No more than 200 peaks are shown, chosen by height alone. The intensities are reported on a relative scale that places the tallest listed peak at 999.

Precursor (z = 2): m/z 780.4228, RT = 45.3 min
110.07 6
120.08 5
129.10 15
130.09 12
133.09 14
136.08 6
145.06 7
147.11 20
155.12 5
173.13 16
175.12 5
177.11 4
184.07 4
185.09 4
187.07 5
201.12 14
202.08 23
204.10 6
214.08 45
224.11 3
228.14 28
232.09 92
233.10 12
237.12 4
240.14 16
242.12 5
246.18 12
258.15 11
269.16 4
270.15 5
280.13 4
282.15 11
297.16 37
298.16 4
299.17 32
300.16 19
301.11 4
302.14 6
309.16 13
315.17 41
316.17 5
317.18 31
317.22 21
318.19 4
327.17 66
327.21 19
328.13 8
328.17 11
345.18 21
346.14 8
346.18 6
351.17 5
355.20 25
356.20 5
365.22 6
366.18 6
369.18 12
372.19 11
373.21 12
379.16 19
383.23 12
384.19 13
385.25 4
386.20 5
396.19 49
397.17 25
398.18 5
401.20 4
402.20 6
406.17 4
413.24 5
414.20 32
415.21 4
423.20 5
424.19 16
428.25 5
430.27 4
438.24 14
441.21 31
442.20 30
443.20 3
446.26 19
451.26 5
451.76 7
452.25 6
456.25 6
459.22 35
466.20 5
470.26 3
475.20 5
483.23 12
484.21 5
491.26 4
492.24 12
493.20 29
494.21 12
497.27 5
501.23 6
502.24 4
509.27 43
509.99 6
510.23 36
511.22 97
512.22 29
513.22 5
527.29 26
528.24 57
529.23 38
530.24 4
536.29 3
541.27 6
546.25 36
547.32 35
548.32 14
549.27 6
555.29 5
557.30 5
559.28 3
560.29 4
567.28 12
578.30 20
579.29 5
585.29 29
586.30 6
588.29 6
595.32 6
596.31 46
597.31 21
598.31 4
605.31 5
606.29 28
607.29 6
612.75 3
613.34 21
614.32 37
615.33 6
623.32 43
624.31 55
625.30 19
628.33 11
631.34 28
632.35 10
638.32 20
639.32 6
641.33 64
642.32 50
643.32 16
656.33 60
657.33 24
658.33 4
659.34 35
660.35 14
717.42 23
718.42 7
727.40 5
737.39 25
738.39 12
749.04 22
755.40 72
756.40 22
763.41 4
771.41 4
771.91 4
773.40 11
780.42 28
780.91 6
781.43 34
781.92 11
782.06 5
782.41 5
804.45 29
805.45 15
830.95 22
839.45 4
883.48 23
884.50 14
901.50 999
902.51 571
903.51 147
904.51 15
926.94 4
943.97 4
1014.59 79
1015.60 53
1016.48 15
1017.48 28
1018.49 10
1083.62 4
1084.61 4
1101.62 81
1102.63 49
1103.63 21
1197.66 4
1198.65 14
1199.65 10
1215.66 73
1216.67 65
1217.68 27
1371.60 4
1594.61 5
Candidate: SGSLNSIPSGLTEAVK
Est. probability: 0.99
Modified residues: none
Calculated mass: 1558.8203 Da
Mass error: +6.9 ppm
Share of listed intensity explained: 67%
Peak assignments:
  129.10 y1-18
  130.09 y1-17
  145.06 b2
  147.11 y1
  173.13 int. SL-28
  184.07 int. NS-18
  185.09 int. PS
  201.12 int. SL
  202.08 int. NS
  204.10 a3
  214.08 b3-18
  224.11 int. PSG-18
  228.14 int. LN
  232.09 b3
  233.10 b3+i
  240.14 int. GSL-18
  242.12 int. PSG
  246.18 y2
  258.15 int. GSL
  282.15 int. EAV-18
  297.16 int. SLN-18
  298.16 int. SLN-18+i
  300.16 int. EAV
  302.14 int. TEA
  315.17 int. SLN
  316.17 int. SLN+i
  317.18 a4
  317.22 y3
  318.19 a4+i
  327.17 b4-18
  328.17 b4-18+i
  345.18 b4
  346.18 b4+i
  355.20 int. IPSG
  356.20 int. IPSG+i
  372.19 int. GSLN
  401.20 int. GLTE
  402.20 int. SLNS
  428.25 y4-18
  441.21 b5-18
  442.20 b5-17
  443.20 b5-17+i
  446.26 y4
  451.26 y9^2
  456.25 int. PSGLT
  459.22 b5
  528.24 b6-18
  529.23 b6-17
  530.24 b6-17+i
  546.25 b6
  547.32 y5
  548.32 y5+i
  585.29 int. PSGLTE
  586.30 int. PSGLTE+i
  631.34 a7
  632.35 a7+i
  641.33 b7-18
  659.34 b7
  660.35 b7+i
  717.42 y7
  718.42 y7+i
  780.42 precursor^2
  804.45 y8
  805.45 y8+i
  901.50 y9
  902.51 y9+i
  903.51 y9+2i
  904.51 y9+3i
  1014.59 y10
  1015.60 y10+i
  1083.62 y11-18
  1084.61 y11-18+i
  1101.62 y11
  1102.63 y11+i
  1103.63 y11+2i
  1197.66 y12-18
  1198.65 y12-17
  1199.65 y12-17+i
  1215.66 y12
  1216.67 y12+i
  1217.68 y12+2i

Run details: The sample is from Homo sapiens. For these spectra the fragmentation method was HCD.